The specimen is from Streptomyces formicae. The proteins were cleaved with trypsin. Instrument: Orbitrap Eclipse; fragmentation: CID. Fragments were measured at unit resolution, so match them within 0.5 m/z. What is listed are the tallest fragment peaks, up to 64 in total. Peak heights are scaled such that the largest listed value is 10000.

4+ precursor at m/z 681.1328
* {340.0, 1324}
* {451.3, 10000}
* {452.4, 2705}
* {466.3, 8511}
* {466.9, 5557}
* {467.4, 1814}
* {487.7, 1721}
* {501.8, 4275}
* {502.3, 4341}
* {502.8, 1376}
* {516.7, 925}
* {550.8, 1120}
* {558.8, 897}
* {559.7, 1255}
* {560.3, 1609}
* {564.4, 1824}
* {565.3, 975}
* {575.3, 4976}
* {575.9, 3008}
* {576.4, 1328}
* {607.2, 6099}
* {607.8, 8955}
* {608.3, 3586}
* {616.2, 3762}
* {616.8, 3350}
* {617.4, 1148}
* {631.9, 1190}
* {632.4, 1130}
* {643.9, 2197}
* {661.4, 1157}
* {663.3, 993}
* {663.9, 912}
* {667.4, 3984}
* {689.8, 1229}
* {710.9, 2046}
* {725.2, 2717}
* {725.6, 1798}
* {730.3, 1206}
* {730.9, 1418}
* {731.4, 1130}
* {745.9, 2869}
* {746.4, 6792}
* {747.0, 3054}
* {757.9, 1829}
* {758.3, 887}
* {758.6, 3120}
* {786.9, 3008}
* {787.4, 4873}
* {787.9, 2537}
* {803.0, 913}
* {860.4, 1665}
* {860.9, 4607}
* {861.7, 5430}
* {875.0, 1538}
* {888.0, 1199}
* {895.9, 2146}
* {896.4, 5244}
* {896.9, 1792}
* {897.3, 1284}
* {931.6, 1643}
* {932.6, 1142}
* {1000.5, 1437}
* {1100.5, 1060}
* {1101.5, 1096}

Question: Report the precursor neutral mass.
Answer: Multiplying (m/z − 1.00728) by 4 gives a neutral mass of 2720.502 Da.

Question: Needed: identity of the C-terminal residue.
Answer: K, that is, lysine.

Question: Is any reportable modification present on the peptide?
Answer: Yes, namely a TMTpro tag on the N-terminus and a TMTpro tag on K20.

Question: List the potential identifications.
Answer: [+304.2071]-ASFSNYGSILDIFAPGVNIK[+304.2071] [firm]

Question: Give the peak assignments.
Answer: 451.3 -> y1 | 564.4 -> y2 | 340.0 -> y3 2+ | 931.6 -> y6 | 466.3 -> y6 2+ | 501.8 -> y7 2+ | 575.3 -> y8 2+ | 689.8 -> y10 2+ | 746.4 -> y11 2+ | 803.0 -> y12 2+ | 875.0 -> y14 2+ | 730.3 -> b11 2+ | 787.4 -> b12 2+ | 860.9 -> b13 2+ | 896.4 -> b14 2+ | 661.4 -> y3-NH3 | 1100.5 -> b8-H2O | 1101.5 -> b8-NH3 | 452.4 -> y1 iso1 | 932.6 -> y6 iso1

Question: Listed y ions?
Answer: y1, y2, y3, y6, y7, y8, y10, y11, y12 and y14.